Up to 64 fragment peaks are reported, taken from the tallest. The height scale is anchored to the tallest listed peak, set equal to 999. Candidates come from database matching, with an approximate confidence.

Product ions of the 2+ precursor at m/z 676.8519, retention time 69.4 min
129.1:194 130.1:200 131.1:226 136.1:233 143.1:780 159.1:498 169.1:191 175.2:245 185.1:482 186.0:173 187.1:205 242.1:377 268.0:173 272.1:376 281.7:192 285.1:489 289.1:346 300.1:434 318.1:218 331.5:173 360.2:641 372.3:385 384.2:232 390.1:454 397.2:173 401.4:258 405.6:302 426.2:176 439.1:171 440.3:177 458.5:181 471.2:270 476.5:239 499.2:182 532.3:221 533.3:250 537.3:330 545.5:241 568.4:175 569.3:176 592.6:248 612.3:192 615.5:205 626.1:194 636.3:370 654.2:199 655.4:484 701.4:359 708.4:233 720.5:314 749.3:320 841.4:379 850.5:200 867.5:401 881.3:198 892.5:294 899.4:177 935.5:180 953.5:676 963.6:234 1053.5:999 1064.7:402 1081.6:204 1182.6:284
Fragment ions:
175.2 y1 +R
532.3 y4 +LFP
720.5 y6 +ST
867.5 y7 +F
1053.5 y8 +W
1182.6 y9 +E
300.1 b2 +(cam)-LE
1081.6 b8
850.5 y7-NH3
143.1 a1
272.1 y2 or a2
159.1 immonium W
Candidates: {"(cam)-LEWFSTLFPR": "probable, 85%"}
Chemical formula: C66H93N15O16 | Intensity explained: 26% | Cleavages seen: 7 of 9 | Protein: Pre-mRNA-splicing factor 38B (PRPF38B, Q5VTL8) | Protein's organism: Homo sapiens | Order not fixed by the main ion series: S5-T6, L7-F8

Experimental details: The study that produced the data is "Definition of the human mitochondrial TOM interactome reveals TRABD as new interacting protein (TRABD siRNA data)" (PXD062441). The analysed material came from Homo sapiens. Conditions of this sample: strain: HEK293 Flp-In T-REx; material: whole cell lysate; medium: SILAC DMEM high glucose with 10% dialyzed FBS; time: 72 h after siRNA transfection; silac mix: TRABD siRNA versus non-targeting siRNA. Enzyme: trypsin. Peptides were fragmented with HCD and the spectra were recorded on Orbitrap Ascend. Fragments were measured at unit resolution, so match them within 0.5 m/z.